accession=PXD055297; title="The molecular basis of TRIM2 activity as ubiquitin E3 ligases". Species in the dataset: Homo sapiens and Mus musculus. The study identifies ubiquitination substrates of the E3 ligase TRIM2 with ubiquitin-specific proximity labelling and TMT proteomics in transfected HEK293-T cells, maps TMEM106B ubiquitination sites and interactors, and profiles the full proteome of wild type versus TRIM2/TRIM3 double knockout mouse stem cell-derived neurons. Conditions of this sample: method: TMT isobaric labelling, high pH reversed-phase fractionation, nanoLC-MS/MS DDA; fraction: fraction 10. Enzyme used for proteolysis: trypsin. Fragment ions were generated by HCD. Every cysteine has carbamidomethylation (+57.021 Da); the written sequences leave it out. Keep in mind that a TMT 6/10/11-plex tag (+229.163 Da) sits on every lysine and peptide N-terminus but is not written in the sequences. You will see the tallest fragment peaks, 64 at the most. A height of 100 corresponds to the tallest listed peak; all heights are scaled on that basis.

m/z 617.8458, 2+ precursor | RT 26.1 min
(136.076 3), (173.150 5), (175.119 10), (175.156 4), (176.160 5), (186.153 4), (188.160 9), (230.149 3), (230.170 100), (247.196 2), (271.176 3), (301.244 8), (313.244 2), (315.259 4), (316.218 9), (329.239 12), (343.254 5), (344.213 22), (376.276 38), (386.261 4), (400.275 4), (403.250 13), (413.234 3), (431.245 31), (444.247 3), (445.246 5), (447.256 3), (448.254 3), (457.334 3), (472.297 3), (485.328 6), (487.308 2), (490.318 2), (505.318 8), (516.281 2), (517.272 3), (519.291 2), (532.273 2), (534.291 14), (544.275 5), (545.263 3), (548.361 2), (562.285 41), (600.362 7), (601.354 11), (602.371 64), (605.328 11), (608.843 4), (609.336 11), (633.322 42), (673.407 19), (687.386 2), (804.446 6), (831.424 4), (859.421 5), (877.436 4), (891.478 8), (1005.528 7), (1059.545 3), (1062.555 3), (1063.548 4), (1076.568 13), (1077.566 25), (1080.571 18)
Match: NSMAPEK [high, 99%]
Modified residues: only the fixed ones
Elemental formula: C47[13C]8H93N11[15N]2O16S
Theoretical neutral mass: 1233.6793 Da
Precursor mass error: -1.8 ppm
Intensity explained: 67%
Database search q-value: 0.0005
Protein match: Heme oxygenase 2 (Hmox2, O70252)
What each peak is:
intact tag: 230.170
a1: 316.218
b1: 344.213
y1: 376.276
a2: 403.250
b2-H2O: 413.234
b2: 431.245
y2-H2O: 487.308
y2: 505.318
a3: 534.291
b3-H2O: 544.275
b3-NH3: 545.263
b3: 562.285
y3: 602.371
a4: 605.328
p-H2O²⁺: 608.843
p-NH3²⁺: 609.336
b4: 633.322
y4: 673.407
y5: 804.446
a6: 831.424
b6: 859.421
y6: 891.478